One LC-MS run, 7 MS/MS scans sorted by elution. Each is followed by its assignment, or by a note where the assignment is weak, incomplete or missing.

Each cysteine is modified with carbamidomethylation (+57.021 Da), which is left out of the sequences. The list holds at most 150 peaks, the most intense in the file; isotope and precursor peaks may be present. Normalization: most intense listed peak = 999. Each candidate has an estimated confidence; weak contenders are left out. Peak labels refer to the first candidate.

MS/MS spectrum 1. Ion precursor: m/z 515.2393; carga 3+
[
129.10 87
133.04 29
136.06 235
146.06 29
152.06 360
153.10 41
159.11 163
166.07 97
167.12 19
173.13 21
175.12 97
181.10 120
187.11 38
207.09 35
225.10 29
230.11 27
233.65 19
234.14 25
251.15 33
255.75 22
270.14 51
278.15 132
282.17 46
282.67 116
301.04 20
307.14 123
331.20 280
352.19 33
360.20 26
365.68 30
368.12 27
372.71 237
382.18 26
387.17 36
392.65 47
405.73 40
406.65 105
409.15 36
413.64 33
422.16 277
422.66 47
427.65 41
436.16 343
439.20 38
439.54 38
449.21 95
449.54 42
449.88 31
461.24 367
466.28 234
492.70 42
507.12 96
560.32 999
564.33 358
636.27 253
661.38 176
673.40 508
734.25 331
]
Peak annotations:
m/z 560.32: y5
m/z 673.40: y6
m/z 461.24: y4
m/z 436.16: b7²⁺
m/z 734.25: b6
m/z 636.27: b6-H3PO4
m/z 175.12: y1
m/z 507.12: b4
m/z 492.70: b8²⁺
m/z 427.65: b7-NH3²⁺
m/z 405.73: y7²⁺
m/z 409.15: b4-H3PO4
m/z 387.17: b7-H3PO4²⁺
m/z 207.09: b2-H2O
m/z 251.15: internal HL
m/z 225.10: b2
m/z 230.11: internal TQ
m/z 360.20: y3
Top hit: HSS[Phospho]DINHLVTQGR 70%; HS[Phospho]SDINHLVTQGR 30%
Too few site-determining ions to place the modification firmly.

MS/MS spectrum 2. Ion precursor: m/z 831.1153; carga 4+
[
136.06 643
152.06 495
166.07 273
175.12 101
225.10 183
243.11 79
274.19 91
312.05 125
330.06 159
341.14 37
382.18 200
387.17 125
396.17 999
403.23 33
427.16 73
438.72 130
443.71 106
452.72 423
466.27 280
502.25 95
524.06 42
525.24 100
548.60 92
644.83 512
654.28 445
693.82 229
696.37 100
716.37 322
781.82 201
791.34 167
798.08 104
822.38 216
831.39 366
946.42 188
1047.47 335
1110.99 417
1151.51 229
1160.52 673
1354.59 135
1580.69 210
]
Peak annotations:
m/z 396.17: b7²⁺
m/z 1160.52: y21-H3PO4²⁺
m/z 654.28: b6
m/z 452.72: b8²⁺
m/z 1110.99: y20-H3PO4²⁺
m/z 1047.47: y9
m/z 716.37: y6
m/z 822.38: b15-H3PO4²⁺
m/z 1580.69: y14
m/z 946.42: y8
m/z 225.10: b2
m/z 791.34: b7
m/z 1354.59: y12
m/z 387.17: b7-H2O²⁺
m/z 443.71: b8-H2O²⁺
m/z 175.12: y1
m/z 502.25: b9²⁺
m/z 274.19: y2
m/z 243.11: internal NQ
m/z 427.16: b4
m/z 403.23: y3
Top hit: HSSDINHLVTQGRES[Phospho]PEGSYTDDANQEVR 90%; HSSDINHLVT[Phospho]QGRESPEGSYTDDANQEVR 10%
Too few site-determining ions to place the modification firmly.
Error: -0.3 ppm
Bonds covered: 14 of 28

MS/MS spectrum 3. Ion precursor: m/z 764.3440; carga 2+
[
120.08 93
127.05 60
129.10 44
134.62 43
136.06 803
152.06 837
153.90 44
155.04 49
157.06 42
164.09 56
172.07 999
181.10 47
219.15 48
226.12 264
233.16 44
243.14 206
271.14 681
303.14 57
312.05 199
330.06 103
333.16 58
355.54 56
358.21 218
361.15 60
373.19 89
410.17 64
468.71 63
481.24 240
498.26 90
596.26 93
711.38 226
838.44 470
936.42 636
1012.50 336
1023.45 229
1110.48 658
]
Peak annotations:
m/z 172.07: b2
m/z 271.14: b3
m/z 1110.48: y11
m/z 936.42: y9
m/z 838.44: y9-H3PO4
m/z 1012.50: y11-H3PO4
m/z 1023.45: y10
m/z 358.21: y3
m/z 243.14: a3
m/z 120.08: immonium F
m/z 498.26: y5-H3PO4
m/z 468.71: y9²⁺
m/z 361.15: y7-NH3²⁺
m/z 155.04: b2-NH3
m/z 129.10: y1-H2O
Top hit: GNVFSSPTAAGT[Phospho]PNK 95%
Error: -2.1 ppm
Bonds covered: 6 of 14

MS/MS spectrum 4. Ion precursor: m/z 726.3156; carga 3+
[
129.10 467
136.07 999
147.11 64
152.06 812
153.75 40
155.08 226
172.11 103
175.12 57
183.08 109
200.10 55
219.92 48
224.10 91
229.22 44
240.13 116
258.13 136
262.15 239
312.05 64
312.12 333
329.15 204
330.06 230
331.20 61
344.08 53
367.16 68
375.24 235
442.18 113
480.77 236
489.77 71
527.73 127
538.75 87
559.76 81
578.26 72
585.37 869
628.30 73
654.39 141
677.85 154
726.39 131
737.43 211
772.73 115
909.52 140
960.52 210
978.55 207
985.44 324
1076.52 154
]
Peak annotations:
m/z 585.37: y5
m/z 312.12: b3-NH3
m/z 985.44: b9-H2O
m/z 262.15: y2
m/z 375.24: y3
m/z 329.15: b3
m/z 1076.52: y10-H3PO4
m/z 654.39: y6-H3PO4
m/z 909.52: y9-H3PO4
m/z 442.18: b4-H2O
m/z 183.08: b2-NH3
m/z 172.11: a2
m/z 175.12: y1
m/z 200.10: b2
Top hit: QAEMGTQEKS[Phospho]PGTS[Phospho]PLLSR 95%
Error: -1.1 ppm
Bonds covered: 6 of 18

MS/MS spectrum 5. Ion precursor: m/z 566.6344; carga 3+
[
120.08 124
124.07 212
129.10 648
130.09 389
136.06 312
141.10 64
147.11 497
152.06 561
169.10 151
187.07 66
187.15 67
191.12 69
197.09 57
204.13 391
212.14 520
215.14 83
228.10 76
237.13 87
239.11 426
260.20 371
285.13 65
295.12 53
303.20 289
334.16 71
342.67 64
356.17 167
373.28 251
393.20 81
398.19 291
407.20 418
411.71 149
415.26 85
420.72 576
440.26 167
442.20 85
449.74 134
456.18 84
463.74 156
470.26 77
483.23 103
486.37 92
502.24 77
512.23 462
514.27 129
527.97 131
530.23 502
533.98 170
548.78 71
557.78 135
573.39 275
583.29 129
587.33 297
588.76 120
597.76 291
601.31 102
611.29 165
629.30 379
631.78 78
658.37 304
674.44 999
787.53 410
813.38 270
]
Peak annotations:
m/z 674.44: y6
m/z 129.10: y1-H2O
m/z 147.11: y1
m/z 407.20: b7-H3PO4²⁺
m/z 787.53: y7
m/z 130.09: y1-NH3
m/z 260.20: y2
m/z 597.76: b10-H2O²⁺
m/z 573.39: y5
m/z 813.38: b7-H3PO4
m/z 373.28: y3
m/z 533.98: precursor-H3PO4³⁺
m/z 463.74: b8-H3PO4²⁺
m/z 557.78: b10-H3PO4²⁺
m/z 514.27: b4
m/z 583.29: b5-H3PO4
m/z 486.37: y4
m/z 456.18: b7²⁺
m/z 187.15: y3²⁺
m/z 342.67: b6-H3PO4²⁺
Top hit: NKRDS[Phospho]TEITSILLK 80%; NKRDST[Phospho]EITSILLK 15%
Too few site-determining ions to place the modification firmly.

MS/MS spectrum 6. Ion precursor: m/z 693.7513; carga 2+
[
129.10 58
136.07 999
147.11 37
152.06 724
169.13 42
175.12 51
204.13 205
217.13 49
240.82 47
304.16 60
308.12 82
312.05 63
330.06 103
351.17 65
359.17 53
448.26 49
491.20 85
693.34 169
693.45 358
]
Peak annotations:
m/z 204.13: y2
m/z 491.20: y9-H3PO4²⁺
m/z 308.12: b3
m/z 129.10: y1-H2O
m/z 448.26: y4
m/z 147.11: y1
Top hit: SGYM[Oxidation]S[Phospho]DSDLMGK 55%; SGYMS[Phospho]DSDLM[Oxidation]GK 20%; SGYMSDS[Phospho]DLM[Oxidation]GK 10%
Too few site-determining ions to place the modification firmly.

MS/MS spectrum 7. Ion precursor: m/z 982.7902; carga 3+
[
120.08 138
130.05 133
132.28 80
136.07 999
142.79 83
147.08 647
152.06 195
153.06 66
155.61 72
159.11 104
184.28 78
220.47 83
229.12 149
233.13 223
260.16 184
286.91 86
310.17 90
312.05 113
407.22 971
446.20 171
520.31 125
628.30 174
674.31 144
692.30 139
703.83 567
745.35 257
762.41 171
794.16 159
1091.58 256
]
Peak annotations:
m/z 136.07: immonium Y
m/z 407.22: y3
m/z 147.08: y2-NH3²⁺
m/z 762.41: b7
m/z 229.12: b2
m/z 692.30: b12²⁺
m/z 120.08: immonium F
m/z 520.31: y4
m/z 310.17: y2
Top hit: DLPHSVIDNDNYLNFSSLS[Phospho]SGALPYK 35%; DLPHSVIDNDNYLNFSSLSS[Phospho]GALPYK 30%; DLPHSVIDNDNYLNFSS[Phospho]LSSGALPYK 15%; DLPHSVIDNDNYLNFS[Phospho]SLSSGALPYK 5%
Too few site-determining ions to place the modification firmly.

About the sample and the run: Sample: Homo sapiens. The sample: material: cancer cell line. Proteolysis: trypsin. Spectra were acquired on Q Exactive Plus.